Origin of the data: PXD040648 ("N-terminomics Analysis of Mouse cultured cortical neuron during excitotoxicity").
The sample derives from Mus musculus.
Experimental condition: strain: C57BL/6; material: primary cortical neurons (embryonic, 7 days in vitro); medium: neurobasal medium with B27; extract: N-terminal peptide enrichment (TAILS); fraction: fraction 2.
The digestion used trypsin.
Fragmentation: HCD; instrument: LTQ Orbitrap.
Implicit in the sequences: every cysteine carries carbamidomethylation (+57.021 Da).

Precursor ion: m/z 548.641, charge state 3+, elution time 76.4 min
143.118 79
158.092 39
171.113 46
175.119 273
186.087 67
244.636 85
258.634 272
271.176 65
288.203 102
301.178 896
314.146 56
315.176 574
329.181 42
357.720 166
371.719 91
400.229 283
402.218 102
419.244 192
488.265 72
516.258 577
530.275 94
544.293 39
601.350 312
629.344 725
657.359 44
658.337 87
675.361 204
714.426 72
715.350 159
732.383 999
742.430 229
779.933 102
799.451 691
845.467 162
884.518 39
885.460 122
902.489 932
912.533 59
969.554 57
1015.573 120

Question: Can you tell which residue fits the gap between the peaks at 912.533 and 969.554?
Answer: The gap is 57.021, which matches glycine (G), residue mass 57.021.

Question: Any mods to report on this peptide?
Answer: Yes, the peptide bears dimethylation on the N-terminus and dimethylation on K3.

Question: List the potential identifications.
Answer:
1. (+28.03)-GCK(+28.03)NLLGLGQQMLR [0.90]

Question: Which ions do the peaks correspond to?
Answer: 143.118 (internal-LG-CO); 158.092 (y1-NH3); 171.113 (internal-LG); 175.119 (y1); 186.087 (internal-GQ); 258.634 (b4²⁺); 271.176 (y2-NH3); 288.203 (y2); 314.146 (internal-GQQ); 315.176 (b5²⁺); 371.719 (b6²⁺); 400.229 (b7²⁺); 402.218 (b3); 419.244 (y3); 488.265 (a4); 516.258 (b4); 530.275 (y4-NH3); 544.293 (internal-CK(+28.03)NL); 601.350 (a5); 629.344 (b5); 658.337 (y5-NH3); 675.361 (y5); 715.350 (y6-NH3); 732.383 (y6); 742.430 (b6); 779.933 (y13²⁺); 799.451 (b7); 845.467 (y7); 885.460 (y8-NH3); 902.489 (y8); 912.533 (b8); 969.554 (b9); 1015.573 (y9)

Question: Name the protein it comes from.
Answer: High affinity cationic amino acid transporter 1 (Slc7a1, Q09143), residues 2 to 15.

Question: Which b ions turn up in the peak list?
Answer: b3, b4, b5, b6, b7, b8 and b9.

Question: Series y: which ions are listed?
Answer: y1, y2, y3, y5, y6, y7, y8, y9 and y13.

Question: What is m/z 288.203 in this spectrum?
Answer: m/z 288.203: y2, the last 2 residues (LR), charge 1+.